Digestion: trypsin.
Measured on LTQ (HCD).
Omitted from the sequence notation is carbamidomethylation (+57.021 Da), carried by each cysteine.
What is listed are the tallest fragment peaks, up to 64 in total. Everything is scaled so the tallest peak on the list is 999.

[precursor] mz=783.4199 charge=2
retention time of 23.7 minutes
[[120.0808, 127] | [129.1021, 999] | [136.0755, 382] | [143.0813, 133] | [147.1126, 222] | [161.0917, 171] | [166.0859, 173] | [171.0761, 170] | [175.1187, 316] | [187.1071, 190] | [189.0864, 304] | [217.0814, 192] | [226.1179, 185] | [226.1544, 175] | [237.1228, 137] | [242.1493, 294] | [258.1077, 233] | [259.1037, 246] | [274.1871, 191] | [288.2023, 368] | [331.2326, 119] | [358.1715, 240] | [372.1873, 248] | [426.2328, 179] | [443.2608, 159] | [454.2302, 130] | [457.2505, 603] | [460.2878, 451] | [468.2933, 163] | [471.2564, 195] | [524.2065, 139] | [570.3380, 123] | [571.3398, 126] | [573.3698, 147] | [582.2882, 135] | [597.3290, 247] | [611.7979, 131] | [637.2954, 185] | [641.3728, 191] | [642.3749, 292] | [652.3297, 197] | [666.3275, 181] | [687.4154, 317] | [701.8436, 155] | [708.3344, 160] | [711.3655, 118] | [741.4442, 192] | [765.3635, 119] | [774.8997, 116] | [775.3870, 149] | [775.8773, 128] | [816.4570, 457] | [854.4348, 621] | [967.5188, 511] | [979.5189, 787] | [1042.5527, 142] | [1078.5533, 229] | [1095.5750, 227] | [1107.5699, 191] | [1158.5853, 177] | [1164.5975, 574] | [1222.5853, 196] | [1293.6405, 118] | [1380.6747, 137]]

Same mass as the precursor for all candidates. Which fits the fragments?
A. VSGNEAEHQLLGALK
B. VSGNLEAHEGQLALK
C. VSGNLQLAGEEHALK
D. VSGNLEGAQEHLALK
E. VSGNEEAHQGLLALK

C. Ion matches (b and y): 4 for A, 6 for B, 10 for C, 6 for D and 4 for E.

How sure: confident, 99%
What each peak is: 129.1021 y1-H2O, 854.4348 y8, 967.5188 y9, 242.1493 int(LAG), 372.1873 int(SGNL), 597.3290 y5, 259.1037 int(SGN), 358.1715 b4, 258.1077 int(AGE), 1078.5533 y10-NH3, 1095.5750 y10, 147.1126 y1, 471.2564 b5, 187.1071 b2, 226.1179 b3-H2O, 468.2933 y4, 443.2608 a5, 701.8436 b14-NH3²⁺, 582.2882 b6-NH3, 454.2302 b5-NH3, 331.2326 y3, 774.8997 parent-NH3²⁺